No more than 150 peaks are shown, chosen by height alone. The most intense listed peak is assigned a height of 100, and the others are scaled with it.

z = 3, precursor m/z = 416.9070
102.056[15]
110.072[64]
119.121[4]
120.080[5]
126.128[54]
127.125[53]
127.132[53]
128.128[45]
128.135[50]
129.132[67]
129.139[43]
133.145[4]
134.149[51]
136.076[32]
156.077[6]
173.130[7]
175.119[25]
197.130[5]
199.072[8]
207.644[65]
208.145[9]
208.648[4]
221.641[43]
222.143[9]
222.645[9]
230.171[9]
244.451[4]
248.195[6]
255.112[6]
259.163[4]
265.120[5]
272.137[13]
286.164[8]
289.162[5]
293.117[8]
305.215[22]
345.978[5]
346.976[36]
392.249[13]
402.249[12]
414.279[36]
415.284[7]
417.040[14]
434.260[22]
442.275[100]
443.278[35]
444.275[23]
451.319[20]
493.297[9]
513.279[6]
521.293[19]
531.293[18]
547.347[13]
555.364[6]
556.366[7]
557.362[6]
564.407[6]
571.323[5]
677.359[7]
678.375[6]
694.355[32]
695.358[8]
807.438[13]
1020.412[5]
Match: [+304.2071]-HLYELNR
ID confidence: confident
Mods: a TMTpro tag on the N-terminus | Theoretical neutral mass: 1247.6947 Da | Explained intensity: 71% | Bond coverage: 6 of 6 | From protein: Ubiquitin carboxyl-terminal hydrolase 32 (Usp32, F8VPZ3) | Position in protein: 767-773 | Residues the ladder does not order: none
Fragment annotation:
Imm-E 102.056
Imm-H 110.072
reporter 126.128
reporter 127.125
reporter 127.132
reporter 128.128
reporter 128.135
reporter 129.132
reporter 129.139
reporter 133.145
reporter 134.149
Imm-Y 136.076
y1 175.119
b1^2 221.641
b1^2+i 222.143
int. YE-28 265.120
y2-17 272.137
y2 289.162
int. YE 293.117
whole tag 305.215
y3 402.249
a1 414.279
a1+i 415.284
b1 442.275
b1+i 443.278
y4-18 513.279
y4 531.293
b2 555.364
y5 694.355
y5+i 695.358
y6 807.438

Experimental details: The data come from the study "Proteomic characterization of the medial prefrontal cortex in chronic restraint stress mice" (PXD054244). The sample comes from Mus musculus. Experimental condition: material: medial prefrontal cortex. Digested with trypsin. Instrument for these spectra: Orbitrap Fusion Lumos.